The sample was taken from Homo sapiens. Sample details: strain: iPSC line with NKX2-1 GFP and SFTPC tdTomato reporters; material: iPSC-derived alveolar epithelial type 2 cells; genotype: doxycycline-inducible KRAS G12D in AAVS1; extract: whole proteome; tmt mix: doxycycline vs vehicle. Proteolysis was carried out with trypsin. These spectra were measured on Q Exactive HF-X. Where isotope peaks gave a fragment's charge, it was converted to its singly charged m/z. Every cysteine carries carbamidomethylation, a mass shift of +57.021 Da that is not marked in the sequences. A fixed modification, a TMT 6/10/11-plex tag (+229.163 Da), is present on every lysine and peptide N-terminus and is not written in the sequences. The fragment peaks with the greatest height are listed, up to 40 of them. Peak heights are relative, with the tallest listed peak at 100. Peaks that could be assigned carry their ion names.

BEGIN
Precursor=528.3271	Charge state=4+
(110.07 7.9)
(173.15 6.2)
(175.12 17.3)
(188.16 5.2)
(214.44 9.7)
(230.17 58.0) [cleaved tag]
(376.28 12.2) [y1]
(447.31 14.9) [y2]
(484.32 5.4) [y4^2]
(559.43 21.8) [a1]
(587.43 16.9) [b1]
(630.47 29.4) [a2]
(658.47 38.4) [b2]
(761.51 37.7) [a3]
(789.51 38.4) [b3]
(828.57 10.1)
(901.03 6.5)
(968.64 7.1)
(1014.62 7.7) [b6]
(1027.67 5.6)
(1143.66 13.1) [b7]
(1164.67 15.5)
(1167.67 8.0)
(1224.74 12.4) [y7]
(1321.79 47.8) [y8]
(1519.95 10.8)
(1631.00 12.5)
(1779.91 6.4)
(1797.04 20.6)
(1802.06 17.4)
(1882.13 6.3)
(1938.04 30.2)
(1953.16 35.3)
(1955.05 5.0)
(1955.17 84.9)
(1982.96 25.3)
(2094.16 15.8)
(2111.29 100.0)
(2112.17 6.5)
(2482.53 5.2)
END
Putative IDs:
* KAMPGAEYKAK	very high, 99%
Mods: only the fixed ones
Intensity explained: 42%
Cleavages seen: 8 of 10
Neutral mass: 2109.279 Da
Stretches of unproven order: G5-A6, Y8-K9